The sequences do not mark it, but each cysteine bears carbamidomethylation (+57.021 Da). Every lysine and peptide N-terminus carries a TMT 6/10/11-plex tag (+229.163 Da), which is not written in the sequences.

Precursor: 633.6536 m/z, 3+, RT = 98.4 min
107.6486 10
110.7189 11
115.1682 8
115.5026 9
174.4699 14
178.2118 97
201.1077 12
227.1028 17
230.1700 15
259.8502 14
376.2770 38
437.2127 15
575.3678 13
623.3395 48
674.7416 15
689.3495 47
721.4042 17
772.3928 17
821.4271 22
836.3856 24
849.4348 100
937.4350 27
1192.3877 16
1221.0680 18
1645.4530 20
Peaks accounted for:
| m/z | ion |
|---|---|
| 376.28 | y1 |
| 623.34 | y3 |
| 849.43 | y5 |
| 689.35 | b4 |
| 836.39 | b5 |
| 937.44 | b6 |
| 772.39 | b5-CH4SO |
| 227.10 | PE internal |
| 230.17 | cleaved tag |
Match: CLADM(ox)TLPECSK
Match confidence: 99%
Next best: none found
Mods: oxidation on M5 | Formula: C73[13C]8H137N17[15N]2O26S3 | Monoisotopic mass: 1897.9353 Da | Intensity explained: 52% | Bonds covered: 6 of 11 | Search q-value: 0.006 | From protein: Albumin domain-containing protein (AFM, A0ABI7XFI2) | Order taken from the database: C1-D4, P8-E9, C10-S11

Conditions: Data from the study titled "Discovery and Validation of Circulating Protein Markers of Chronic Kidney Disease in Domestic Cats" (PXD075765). The sample was taken from Felis catus. Peptides were produced with trypsin as the protease. Instrument | Orbitrap Fusion Lumos.